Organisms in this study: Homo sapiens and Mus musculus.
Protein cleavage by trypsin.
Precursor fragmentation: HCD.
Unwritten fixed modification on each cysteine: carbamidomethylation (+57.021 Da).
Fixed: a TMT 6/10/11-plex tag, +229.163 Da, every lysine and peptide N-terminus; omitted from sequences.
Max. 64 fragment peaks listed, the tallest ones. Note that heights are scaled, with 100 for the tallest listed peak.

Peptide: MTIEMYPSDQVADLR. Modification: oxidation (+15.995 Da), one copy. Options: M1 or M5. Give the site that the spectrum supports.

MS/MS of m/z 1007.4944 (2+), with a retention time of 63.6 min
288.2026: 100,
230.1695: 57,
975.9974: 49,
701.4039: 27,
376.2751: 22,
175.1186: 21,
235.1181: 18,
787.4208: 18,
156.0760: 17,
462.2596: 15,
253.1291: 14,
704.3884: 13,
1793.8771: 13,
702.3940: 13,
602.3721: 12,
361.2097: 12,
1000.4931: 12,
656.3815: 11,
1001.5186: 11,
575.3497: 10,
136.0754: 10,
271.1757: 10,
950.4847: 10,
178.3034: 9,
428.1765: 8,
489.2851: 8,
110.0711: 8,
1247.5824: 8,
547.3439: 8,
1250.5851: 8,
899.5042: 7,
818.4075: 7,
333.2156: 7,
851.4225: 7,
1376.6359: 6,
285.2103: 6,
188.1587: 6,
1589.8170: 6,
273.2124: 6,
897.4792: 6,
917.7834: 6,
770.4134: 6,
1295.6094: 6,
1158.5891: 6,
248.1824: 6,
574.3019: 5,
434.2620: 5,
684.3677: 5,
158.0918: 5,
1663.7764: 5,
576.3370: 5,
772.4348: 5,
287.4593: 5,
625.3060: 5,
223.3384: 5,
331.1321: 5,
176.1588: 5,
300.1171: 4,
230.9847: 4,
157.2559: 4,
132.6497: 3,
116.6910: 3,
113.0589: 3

b1 at 361.2097, b2 at 462.2596 and b4 at 704.3884 can be matched with the modification on M5, but not with it on M1. Modification site M5, peptide MTIEM[+15.9949]YPSDQVADLR.

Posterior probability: 99%
Peak annotations: y1 175.1186, y2 288.2026, y6 701.4039, y9 1000.4931, b1 361.2097, b2 462.2596, b3 575.3497, b4 704.3884, b5 851.4225, y1-NH3 158.0918, y2-NH3 271.1757, y6-NH3 684.3677, b5-CH4SO 787.4208, b6-CH4SO 950.4847, b9-H2O 1295.6094, a1 333.2156, a2 434.2620, a3 547.3439, PSD internal 300.1171, PSDQ internal 428.1765, imm. Y 136.0754, whole tag 230.1695